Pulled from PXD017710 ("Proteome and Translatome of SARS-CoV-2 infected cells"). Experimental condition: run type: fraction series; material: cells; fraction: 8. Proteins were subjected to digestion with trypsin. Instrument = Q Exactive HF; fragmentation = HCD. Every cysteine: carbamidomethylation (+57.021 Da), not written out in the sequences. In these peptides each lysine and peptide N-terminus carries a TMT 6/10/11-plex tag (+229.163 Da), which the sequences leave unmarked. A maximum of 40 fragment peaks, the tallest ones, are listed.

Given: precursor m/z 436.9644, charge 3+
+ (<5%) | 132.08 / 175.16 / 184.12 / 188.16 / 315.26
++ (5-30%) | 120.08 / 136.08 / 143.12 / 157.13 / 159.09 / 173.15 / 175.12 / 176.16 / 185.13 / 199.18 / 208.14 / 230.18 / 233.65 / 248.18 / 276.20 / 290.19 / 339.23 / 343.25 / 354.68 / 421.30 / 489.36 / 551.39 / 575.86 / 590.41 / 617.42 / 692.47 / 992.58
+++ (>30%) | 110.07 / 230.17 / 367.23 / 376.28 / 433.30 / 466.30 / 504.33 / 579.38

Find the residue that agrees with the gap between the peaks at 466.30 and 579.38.
The gap amounts to 113.08; the matching residue is leucine or isoleucine (L/I) at residue mass 113.08.

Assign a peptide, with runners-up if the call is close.
HVLLLAGK (prob. 0.99)

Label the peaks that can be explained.
376.28 [y1] | 433.30 [y2] | 504.33 [y3] | 617.42 [y4] | 367.23 [b1] | 184.12 [b1++] | 466.30 [b2] | 233.65 [b2++] | 579.38 [b3] | 290.19 [b3++] | 692.47 [b4] | 339.23 [a1] | 551.39 [a3] | 157.13 [LA-CO internal] | 185.13 [LA internal] | 110.07 [immonium H] | 230.17 [intact tag]

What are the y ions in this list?
y1, y2, y3 and y4.

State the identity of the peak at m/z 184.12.
m/z 184.12, ion b1++, the first residue (H), charge 2+.

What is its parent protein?
Methionine aminopeptidase 1D, mitochondrial (METAP1D, Q6UB28), residues 106 to 113.